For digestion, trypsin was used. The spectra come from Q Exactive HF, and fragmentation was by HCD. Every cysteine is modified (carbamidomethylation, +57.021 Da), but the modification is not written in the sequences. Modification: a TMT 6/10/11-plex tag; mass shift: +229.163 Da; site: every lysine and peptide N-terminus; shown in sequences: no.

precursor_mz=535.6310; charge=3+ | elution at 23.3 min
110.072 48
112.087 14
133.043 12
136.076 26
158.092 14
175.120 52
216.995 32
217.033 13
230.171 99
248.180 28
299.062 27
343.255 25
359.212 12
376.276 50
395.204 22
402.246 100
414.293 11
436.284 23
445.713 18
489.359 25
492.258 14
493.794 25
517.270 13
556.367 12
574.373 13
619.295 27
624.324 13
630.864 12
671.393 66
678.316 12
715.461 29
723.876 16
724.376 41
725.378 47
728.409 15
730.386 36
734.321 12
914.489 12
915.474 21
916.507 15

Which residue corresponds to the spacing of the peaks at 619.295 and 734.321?
The residue mass of aspartate (D) is 115.027, which matches the gap of 115.026.

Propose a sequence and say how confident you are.
EMEDRPELK [99%]

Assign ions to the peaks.
376.28 y1+; 489.36 y2+; 715.46 y4+; 436.28 y5++; 493.79 y6++; 359.21 b1+; 619.30 b3+; 734.32 b4+; 445.71 b5++; 112.09 imm(R-NH3); 230.17 intact tag

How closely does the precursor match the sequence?
The error is +4.1 ppm, given a calculated m/z of 535.6288.